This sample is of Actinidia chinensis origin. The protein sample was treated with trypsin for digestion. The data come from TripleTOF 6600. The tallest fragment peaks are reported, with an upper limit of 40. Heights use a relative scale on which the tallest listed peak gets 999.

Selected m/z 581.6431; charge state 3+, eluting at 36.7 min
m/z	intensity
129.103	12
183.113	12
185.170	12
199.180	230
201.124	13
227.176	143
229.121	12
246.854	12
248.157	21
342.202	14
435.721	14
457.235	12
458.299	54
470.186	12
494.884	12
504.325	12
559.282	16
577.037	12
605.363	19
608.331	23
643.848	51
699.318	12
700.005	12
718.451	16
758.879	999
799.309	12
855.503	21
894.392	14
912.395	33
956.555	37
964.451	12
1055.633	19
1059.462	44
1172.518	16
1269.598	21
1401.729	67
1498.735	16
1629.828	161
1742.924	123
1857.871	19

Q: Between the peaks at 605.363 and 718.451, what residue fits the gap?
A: Spacing 113.088 -> leucine or isoleucine (L/I), residue mass 113.084.

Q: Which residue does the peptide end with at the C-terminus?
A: K = lysine.

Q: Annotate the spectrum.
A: y2+ = 248.157, y4+ = 458.299, y5+ = 605.363, y6+ = 718.451, y7+ = 855.503, y8+ = 956.555, y9+ = 1055.633, y10++ = 608.331, y11++ = 643.848, y12+ = 1401.729, y13++ = 758.879, y14+ = 1629.828, b2+ = 227.176, b3+ = 342.202, b4+ = 457.235, y1-H2O+ = 129.103, y13-H2O+ = 1498.735, a2+ = 199.180, precursor+ = 1742.924, VT-H2O internal = 183.113, VT internal = 201.124

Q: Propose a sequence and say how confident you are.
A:
1. LLDDAC[+57.0215]VTHLFPITK (confident)

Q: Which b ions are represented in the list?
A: b2, b3 and b4.

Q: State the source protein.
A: Proteasome subunit alpha type (CEY00_Acc23392, A0A2R6Q5B1), residues 60 to 74.